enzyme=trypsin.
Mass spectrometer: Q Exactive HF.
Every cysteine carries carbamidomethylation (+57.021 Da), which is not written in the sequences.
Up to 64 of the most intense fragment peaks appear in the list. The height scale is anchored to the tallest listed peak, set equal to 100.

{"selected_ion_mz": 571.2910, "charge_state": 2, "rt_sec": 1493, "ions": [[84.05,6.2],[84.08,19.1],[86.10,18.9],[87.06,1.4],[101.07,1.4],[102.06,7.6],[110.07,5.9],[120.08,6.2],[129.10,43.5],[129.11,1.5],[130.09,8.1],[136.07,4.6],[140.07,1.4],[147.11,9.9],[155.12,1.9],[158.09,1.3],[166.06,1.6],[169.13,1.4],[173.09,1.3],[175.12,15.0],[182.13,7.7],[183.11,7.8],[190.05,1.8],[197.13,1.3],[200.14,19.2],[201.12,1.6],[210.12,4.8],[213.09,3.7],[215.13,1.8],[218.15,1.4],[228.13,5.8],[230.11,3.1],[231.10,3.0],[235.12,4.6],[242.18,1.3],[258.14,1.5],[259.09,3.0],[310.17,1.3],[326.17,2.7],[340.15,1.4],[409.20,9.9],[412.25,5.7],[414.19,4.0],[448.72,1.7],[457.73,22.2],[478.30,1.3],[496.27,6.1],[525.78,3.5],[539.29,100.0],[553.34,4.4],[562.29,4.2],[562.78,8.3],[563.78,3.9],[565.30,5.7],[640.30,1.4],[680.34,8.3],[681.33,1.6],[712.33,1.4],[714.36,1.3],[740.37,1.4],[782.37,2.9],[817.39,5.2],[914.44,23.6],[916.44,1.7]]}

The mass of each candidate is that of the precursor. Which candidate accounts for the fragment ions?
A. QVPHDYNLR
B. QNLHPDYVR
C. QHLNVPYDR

A = QVPHDYNLR. Per candidate, the matched b and y ions number 8 for A, 1 for B and 1 for C.

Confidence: 0.99
Fragment ions: immonium Q-NH3 84.05 | immonium L/I 86.10 | immonium N 87.06 | a1 101.07 | immonium H 110.07 | immonium R 129.11 | immonium Y 136.07 | y1-NH3 158.09 | y1 175.12 | a2 200.14 | b2-H2O 210.12 | b2 228.13 | y6 2+ 409.20 | y7-H2O 2+ 448.72 | y7 2+ 457.73 | parent-H2O 2+ 562.29 | parent-NH3 2+ 562.78 | y4 565.30 | y5 680.34 | y6 817.39 | y7 914.44